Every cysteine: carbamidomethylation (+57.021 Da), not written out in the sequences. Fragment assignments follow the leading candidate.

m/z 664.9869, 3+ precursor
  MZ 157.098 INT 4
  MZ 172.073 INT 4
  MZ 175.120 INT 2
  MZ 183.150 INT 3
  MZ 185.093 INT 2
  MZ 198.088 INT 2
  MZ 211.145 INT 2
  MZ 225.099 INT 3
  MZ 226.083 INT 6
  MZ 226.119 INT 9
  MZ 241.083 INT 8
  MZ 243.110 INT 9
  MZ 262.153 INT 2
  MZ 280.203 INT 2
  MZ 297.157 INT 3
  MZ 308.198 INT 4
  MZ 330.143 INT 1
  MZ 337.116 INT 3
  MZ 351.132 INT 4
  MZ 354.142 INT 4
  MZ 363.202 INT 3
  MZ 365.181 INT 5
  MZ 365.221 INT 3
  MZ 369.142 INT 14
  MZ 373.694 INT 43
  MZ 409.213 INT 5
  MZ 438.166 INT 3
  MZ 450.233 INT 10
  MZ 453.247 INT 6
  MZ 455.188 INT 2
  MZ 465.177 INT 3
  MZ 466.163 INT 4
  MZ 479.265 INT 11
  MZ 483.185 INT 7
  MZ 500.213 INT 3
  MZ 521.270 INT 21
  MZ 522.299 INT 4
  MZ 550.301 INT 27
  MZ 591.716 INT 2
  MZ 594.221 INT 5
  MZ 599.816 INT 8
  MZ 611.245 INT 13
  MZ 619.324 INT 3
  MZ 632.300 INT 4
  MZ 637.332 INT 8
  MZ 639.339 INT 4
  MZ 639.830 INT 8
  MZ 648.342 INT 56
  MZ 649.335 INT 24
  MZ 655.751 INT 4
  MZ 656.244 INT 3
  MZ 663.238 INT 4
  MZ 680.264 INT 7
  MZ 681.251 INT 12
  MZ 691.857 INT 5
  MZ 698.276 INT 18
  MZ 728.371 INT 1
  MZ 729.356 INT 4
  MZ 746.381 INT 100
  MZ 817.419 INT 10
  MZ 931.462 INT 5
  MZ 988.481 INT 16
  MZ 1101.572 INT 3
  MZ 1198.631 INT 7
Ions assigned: 157.098 is int. SP-CO, 172.073 is int. GN, 175.120 is y1, 183.150 is int. PL-CO, 185.093 is int. SP, 211.145 is int. PL, 226.119 is int. PQ, 241.083 is b2, 243.110 is int. QN, 262.153 is y2, 297.157 is int. APQ, 308.198 is int. PPL, 330.143 is int. NQS, 351.132 is b3-H2O, 363.202 is y3, 365.181 is y7-NH3++, 365.221 is int. PPLG, 369.142 is b3, 373.694 is y7++, 409.213 is y8++, 450.233 is y4, 453.247 is int. PLGNA, 455.188 is a4, 465.177 is b4-H2O, 466.163 is b4-NH3, 479.265 is int. PPLGN, 483.185 is b4, 500.213 is int. EQNQ, 521.270 is y5, 550.301 is int. PPLGNA, 594.221 is b5-NH3, 599.816 is y12++, 611.245 is b5, 632.300 is y6-NH3, 639.339 is y13-H2O++, 639.830 is y13-NH3++, 648.342 is y13++, 649.335 is y6, 680.264 is b6-H2O, 681.251 is b6-NH3, 691.857 is y14++, 698.276 is b6, 728.371 is y7-H2O, 729.356 is y7-NH3, 746.381 is y7, 817.419 is y8, 931.462 is y9, 988.481 is y10, 1101.572 is y11, 1198.631 is y12
Interpretation: (-17.03)-QEQNQSPPLGNAPQASTSR 99%
Formula: C81H129N27O32; Theoretical neutral mass: 1991.9297 Da; Bonds covered: 17 of 18; Protein's organism: Homo sapiens; Residues whose order the peaks leave open: Q1-E2

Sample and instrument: This one is from Homo sapiens. Fragment ions were generated by HCD.